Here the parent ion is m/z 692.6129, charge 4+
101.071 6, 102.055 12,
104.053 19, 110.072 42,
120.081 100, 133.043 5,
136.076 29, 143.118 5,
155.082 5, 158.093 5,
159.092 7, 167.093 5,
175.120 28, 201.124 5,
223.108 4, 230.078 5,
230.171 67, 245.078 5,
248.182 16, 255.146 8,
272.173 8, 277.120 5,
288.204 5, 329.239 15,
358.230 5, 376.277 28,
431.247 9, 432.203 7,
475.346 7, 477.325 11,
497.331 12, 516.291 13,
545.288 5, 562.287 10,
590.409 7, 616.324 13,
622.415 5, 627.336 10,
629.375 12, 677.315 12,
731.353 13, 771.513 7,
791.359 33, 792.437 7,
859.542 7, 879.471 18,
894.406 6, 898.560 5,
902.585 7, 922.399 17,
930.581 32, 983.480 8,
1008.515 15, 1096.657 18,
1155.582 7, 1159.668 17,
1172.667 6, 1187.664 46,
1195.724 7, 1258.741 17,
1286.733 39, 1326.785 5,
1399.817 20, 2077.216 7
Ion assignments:
175.120,y1
272.173,y2
432.203,y3
545.288,y4
616.324,y5
731.353,y6
859.542,b4
930.581,b5
1187.664,b7
1286.733,b8
1399.817,b9
158.093,y1-17
255.146,y2-17
902.585,a5
1159.668,a7
1258.741,a8
102.055,immonium E
120.081,immonium F
133.043,immonium C(cam)
230.171,cleaved tag
Interpretation: [TMT6plex]-AK[TMT6plex]NSAPC[Carbamidomethyl]VIFFDEVDALC[Carbamidomethyl]PR [near certain, 99%]
Mods: a TMT 6/10/11-plex tag on the N-terminus, a TMT 6/10/11-plex tag on K2, carbamidomethylation on C7 and carbamidomethylation on C18 | Formula: C117[13C]8H197N29[15N]2O35S2 | Mass error: -0.5 ppm | Matched intensity: 49% | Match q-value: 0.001 | Protein: Nuclear valosin-containing protein-like (NVL, O15381) | Position in protein: 670-689 | Taxon: Homo sapiens

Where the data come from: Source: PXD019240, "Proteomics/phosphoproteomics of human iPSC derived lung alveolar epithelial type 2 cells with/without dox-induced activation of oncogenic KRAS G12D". Sample source (organism): Homo sapiens. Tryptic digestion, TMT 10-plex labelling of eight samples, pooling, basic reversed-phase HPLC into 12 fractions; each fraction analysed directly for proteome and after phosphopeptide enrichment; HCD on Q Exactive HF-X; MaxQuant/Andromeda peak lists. Sample details: strain: iPSC line with NKX2-1 GFP and SFTPC tdTomato reporters; material: iPSC-derived alveolar epithelial type 2 cells; genotype: doxycycline-inducible KRAS G12D in AAVS1; extract: whole proteome; tmt mix: doxycycline vs vehicle. The digesting enzyme was trypsin. Spectrometer: Q Exactive HF-X. Fragment m/z values are singly charged equivalents where a charge could be assigned, and as recorded otherwise.